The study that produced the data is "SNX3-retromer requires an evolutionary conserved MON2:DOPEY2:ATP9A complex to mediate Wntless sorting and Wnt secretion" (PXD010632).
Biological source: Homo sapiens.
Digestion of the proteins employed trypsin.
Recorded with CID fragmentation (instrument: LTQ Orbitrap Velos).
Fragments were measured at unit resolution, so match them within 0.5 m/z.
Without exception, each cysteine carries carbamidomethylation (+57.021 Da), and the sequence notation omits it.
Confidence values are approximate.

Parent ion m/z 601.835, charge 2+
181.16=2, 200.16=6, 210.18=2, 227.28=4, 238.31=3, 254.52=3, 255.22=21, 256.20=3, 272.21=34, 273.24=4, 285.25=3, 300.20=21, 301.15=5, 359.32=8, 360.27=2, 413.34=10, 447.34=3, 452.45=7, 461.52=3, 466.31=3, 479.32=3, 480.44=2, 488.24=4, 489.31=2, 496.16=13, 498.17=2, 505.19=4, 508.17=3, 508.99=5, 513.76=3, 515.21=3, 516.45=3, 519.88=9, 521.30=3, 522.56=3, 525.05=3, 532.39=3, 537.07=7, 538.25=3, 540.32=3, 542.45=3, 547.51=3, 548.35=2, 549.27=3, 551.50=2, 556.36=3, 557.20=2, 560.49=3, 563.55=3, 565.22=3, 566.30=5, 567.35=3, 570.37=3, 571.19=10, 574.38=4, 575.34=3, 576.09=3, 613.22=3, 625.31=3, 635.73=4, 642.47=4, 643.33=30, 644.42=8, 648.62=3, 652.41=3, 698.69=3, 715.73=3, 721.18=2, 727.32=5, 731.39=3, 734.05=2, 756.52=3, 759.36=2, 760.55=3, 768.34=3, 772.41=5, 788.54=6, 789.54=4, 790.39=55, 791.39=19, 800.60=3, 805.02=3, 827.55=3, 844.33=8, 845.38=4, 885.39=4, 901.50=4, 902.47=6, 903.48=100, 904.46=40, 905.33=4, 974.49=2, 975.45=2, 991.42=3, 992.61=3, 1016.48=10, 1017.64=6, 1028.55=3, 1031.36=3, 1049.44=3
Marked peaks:
y(3)	359.32
y(4)	496.16
y(5)	643.33
y(6)	790.39
y(7)	903.48
y(8)	1016.48
b(2)	300.20
b(3)	413.34
b(7)	991.42
a(2)	272.21
y(3) 13C	360.27
y(5) 13C	644.42
y(6) 13C	791.39
y(7) 13C	904.46
y(8) 13C	1017.64
Best hit: WLLFFHFGK[Label:13C(6)15N(2)]
How sure: firm
Alternatives: n/a
Mods: a heavy SILAC label on K9 | Monoisotopic mass: 1201.6528 Da | Intensity explained: 53% | Backbone bonds with an ion: 7 of 8 | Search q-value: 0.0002